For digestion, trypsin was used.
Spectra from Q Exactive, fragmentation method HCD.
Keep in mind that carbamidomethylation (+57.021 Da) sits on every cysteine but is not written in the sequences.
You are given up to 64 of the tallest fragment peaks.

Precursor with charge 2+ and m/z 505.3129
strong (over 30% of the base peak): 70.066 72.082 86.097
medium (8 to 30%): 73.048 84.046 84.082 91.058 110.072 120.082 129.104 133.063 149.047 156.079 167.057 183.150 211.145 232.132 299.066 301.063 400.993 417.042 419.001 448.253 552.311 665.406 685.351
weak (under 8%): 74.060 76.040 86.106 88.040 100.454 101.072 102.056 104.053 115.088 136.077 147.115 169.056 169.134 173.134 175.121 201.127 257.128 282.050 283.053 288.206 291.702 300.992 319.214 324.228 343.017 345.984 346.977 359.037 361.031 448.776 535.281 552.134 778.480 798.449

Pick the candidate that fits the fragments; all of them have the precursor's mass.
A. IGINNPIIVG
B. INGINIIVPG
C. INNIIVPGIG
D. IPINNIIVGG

Best fit: D
Matched b and y ions: 1 for A, 1 for B, 1 for C and 8 for D.

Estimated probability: 99%
Ion assignments: {"76.040": "y1", "133.063": "y2", "232.132": "y3", "211.145": "b2", "324.228": "b3", "552.311": "b5", "665.406": "b6", "778.480": "b7", "535.281": "b5-NH3", "183.150": "a2", "70.066": "imm(P)", "72.082": "imm(V)", "86.097": "imm(L/I)"}